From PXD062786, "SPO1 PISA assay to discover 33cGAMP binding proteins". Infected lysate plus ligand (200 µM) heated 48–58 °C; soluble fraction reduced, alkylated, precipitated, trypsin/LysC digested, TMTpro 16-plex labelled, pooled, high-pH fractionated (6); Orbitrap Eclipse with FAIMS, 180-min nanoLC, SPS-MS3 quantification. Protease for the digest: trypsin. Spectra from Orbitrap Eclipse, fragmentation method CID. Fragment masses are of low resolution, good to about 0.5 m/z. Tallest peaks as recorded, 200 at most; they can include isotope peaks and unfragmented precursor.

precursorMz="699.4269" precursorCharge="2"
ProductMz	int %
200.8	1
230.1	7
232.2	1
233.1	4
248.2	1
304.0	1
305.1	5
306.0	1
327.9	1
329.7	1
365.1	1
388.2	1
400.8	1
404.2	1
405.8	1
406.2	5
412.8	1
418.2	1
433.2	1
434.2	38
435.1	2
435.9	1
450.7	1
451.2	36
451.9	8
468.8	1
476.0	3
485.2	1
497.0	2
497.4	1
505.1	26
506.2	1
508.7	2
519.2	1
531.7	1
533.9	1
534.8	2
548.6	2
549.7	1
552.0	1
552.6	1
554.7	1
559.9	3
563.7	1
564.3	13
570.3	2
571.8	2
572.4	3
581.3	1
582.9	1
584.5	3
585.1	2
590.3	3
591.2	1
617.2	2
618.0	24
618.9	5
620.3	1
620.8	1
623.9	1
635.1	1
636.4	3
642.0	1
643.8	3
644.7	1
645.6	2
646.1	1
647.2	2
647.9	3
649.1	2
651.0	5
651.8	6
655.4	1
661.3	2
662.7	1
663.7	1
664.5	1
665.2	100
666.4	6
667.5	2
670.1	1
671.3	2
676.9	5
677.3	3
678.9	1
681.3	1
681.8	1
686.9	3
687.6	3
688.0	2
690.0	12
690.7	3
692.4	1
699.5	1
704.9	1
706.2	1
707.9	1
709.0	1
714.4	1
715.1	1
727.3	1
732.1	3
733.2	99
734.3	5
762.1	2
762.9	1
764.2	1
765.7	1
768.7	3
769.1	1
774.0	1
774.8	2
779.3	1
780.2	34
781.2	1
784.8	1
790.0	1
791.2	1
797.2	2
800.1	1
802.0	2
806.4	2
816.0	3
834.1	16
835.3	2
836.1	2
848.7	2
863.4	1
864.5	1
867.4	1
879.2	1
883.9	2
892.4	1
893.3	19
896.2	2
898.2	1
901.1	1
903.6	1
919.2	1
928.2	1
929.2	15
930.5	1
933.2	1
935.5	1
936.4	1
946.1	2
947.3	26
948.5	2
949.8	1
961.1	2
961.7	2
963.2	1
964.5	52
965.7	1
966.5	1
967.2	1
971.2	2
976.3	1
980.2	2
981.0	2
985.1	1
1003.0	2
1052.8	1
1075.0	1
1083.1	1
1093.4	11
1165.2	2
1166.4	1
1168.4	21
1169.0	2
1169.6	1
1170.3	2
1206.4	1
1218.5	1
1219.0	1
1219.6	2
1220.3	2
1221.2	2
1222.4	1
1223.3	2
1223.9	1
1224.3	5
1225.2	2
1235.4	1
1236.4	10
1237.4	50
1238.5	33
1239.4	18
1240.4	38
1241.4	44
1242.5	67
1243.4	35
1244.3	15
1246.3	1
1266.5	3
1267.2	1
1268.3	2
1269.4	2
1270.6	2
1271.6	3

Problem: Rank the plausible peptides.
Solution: [TMTpro]-EAIDTLK[TMTpro]
Match confidence: 0.99
Alternatives: none

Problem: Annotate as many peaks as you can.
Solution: 406.2 [a1+]; 434.2 [b1+]; 435.1 [b1+ isotope]; 451.2 [y1+]; 505.1 [b2+]; 506.2 [b2+ isotope]; 564.3 [y2+]; 590.3 [a3+]; 618.0 [b3+]; 618.9 [b3+ isotope]; 665.2 [y3+]; 666.4 [y3+ isotope]; 690.0 [p-H2O++]; 733.2 [b4+]; 734.3 [b4+ isotope]; 762.1 [y4-H2O+]; 780.2 [y4+]; 781.2 [y4+ isotope]; 834.1 [b5+]; 835.3 [b5+ isotope]; 893.3 [y5+]; 929.2 [b6-H2O+]; 947.3 [b6+]; 964.5 [y6+]; 965.7 [y6+ isotope]

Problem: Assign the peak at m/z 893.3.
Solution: m/z: 893.3 | Ion: y5+ | Description: the last 5 residues (IDTLK), charge 1+